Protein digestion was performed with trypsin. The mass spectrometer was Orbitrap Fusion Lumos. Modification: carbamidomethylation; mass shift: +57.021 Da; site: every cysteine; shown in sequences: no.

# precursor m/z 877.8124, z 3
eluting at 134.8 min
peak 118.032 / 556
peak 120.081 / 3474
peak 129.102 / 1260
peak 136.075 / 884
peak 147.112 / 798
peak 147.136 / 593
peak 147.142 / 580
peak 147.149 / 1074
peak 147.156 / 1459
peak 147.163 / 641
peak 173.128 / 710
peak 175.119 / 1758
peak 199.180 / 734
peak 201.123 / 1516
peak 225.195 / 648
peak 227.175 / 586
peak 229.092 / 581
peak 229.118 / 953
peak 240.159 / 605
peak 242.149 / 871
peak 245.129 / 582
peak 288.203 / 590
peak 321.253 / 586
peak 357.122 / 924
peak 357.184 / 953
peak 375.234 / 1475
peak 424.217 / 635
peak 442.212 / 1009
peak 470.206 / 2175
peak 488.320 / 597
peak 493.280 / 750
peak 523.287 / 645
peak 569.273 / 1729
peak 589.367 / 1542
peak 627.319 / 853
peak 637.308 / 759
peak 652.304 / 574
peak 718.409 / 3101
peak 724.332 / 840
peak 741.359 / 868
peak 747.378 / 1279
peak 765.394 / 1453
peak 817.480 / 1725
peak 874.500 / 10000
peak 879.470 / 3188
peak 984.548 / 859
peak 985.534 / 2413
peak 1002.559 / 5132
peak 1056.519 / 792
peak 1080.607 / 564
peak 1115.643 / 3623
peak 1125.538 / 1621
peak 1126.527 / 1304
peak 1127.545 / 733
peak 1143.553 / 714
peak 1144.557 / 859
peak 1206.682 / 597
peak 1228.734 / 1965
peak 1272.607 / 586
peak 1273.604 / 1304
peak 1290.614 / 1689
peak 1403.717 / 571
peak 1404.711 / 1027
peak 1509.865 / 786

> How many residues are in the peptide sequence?
A total of 24 residues.

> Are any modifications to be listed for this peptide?
None.

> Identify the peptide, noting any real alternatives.
DLGPLMNPFASFLLLQGVETLSLR
P(correct): 0.99

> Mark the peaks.
120.08 -> imm(F), 175.12 -> y1, 199.18 -> internal LL-CO, 201.12 -> a2, 227.18 -> internal LL, 229.12 -> b2, 242.15 -> internal LQ, 245.13 -> internal PF, 288.20 -> y2, 375.23 -> y3, 488.32 -> y4, 589.37 -> y5, 627.32 -> b6, 718.41 -> y6, 724.33 -> b7-NH3, 741.36 -> b7, 817.48 -> y7, 874.50 -> y8, 984.55 -> y9-H2O, 985.53 -> y9-NH3, 1002.56 -> y9, 1056.52 -> b10, 1115.64 -> y10, 1125.54 -> b11-H2O, 1126.53 -> b11-NH3, 1143.55 -> b11, 1144.56 -> b11 13C, 1228.73 -> y11, 1272.61 -> b12-H2O, 1273.60 -> b12-NH3, 1290.61 -> b12, 1403.72 -> b13

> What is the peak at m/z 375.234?
The signal at m/z 375.234 corresponds to y3, namely the last 3 residues (SLR), charge 1+.

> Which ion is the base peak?
mz=874.500; ion=y8; description=the last 8 residues (GVETLSLR), charge 1+

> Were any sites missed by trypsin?
No missed cleavages.

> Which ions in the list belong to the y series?
y1, y2, y3, y4, y5, y6, y7, y8, y9, y10 and y11.